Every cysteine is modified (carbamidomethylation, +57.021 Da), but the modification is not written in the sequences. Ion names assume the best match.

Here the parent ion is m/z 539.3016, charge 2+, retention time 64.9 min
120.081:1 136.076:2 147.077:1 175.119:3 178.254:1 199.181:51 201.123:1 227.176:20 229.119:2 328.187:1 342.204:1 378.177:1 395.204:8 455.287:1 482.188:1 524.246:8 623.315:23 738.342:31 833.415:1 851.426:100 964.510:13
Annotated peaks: y(7) at 851.426; a(2) at 199.181; y(6) at 738.342; y(5) at 623.315; b(2) at 227.176; y(8) at 964.510; y(3) at 395.204; y(4) at 524.246; y(1) at 175.119; int LD at 229.119; imm(Y) at 136.076; b(4) at 455.287; int LD-CO at 201.123; int LDV at 328.187; int ILD at 342.204; y(3)-NH3 at 378.177; y(7)-H2O at 833.415
Plausible peptides:
- IILDVEGYR (confident, 99%)
Modifications: none | Monoisotopic mass: 1076.5866 Da | Mass error: +1.9 ppm | Bond coverage: 7 of 8 | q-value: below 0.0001 | Measured neutral mass: 1076.589 Da

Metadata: Organism: Moorella thermoacetica ATCC 39073. Recorded for this sample: strain: ATCC 39073. Digestion protease: trypsin. Acquisition: HCD on Orbitrap Fusion Lumos.